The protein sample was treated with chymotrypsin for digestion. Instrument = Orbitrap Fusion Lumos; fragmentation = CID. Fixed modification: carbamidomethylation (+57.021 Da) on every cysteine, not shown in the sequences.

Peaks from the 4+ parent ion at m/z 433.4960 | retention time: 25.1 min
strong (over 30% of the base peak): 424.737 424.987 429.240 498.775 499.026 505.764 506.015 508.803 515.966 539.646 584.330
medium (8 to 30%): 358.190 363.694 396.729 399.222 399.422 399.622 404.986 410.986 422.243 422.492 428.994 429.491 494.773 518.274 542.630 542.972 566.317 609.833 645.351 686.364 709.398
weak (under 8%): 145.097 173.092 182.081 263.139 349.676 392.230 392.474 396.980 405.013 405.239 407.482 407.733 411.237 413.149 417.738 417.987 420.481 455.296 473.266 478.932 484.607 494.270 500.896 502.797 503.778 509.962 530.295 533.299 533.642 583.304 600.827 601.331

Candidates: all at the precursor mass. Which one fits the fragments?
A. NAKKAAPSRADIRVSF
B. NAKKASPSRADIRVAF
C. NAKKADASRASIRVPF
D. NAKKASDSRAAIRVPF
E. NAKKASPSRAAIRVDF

D, namely NAKKASDSRAAIRVPF.

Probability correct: 0.99
Marked peaks: {"y2": 263.139, "y9++": 508.803, "y10++": 566.317, "y11++": 609.833, "y12++": 645.351, "y13++": 709.398, "y13+++": 473.266, "y14+++": 515.966, "y15+++": 539.646, "y15++++": 404.986, "b7++": 358.190, "y11-H2O++": 600.827, "b7-NH3++": 349.676, "precursor-H2O++++": 428.994, "precursor-NH3++++": 429.240, "y15++++ 13C": 405.239, "precursor-NH3++++ 13C": 429.491}